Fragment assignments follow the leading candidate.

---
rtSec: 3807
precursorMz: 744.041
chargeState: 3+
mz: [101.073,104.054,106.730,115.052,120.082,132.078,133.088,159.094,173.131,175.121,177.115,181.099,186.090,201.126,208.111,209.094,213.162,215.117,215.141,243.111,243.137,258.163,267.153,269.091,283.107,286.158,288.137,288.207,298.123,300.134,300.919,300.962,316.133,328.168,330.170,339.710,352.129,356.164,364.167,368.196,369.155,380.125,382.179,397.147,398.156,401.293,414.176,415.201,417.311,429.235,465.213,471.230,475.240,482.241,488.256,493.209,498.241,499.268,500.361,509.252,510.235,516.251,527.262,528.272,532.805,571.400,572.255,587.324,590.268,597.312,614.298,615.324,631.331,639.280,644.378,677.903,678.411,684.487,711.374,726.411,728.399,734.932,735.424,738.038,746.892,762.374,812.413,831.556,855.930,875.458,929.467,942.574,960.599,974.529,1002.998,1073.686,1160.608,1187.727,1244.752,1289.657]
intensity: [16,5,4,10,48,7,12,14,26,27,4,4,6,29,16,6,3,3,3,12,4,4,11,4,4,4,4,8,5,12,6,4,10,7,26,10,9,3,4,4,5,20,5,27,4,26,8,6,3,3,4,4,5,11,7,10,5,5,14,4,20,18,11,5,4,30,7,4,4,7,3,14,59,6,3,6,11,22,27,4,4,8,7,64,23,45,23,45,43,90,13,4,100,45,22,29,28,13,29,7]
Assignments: 175.121: y1 +R; 678.411: y5; 339.710: y5(2+); 532.805: y9(2+); 711.374: y12(2+) +PME; 746.892: y13(2+) +A; 812.413: y14(2+) +M; 855.930: y15(2+) +S; 929.467: y16(2+) +F; 1002.998: y17(2+) +F; 208.111: b2-18; 209.094: b2-17; 356.164: b3-17; 590.268: b5-17; 101.073: a1; 738.038: p-18(3+); 364.167: FFS-18 internal; 382.179: FFS internal; 104.054: Imm-M; 120.082: Imm-F
Interpretation: QPFFSMAPMEAVTDTVFRR (prob. 99%)
Elemental formula: C100H152N26O28S2; Theoretical neutral mass: 2229.0711 Da; Explained intensity: 25%; Bond coverage: 9 of 18; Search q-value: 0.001
Likely co-fragmented peptide: GGQGNIEFLAVLIR [z=2] - 115.052: b2; 243.111: b3; 288.207: y2; 300.134: b4; 401.293: y3; 414.176: b5; 500.361: y4; 527.262: b6; 571.400: y5; 684.487: y6; 831.556: y7; 960.599: y8; 1073.686: y9; 1187.727: y10; 1244.752: y11

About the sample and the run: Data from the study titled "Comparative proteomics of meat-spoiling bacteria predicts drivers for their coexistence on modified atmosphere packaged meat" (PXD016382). Experimental condition: material: bacterial cells; medium: meat simulation medium; time: exponential growth phase. Cleaved with trypsin. Acquisition: HCD on Q Exactive HF-X.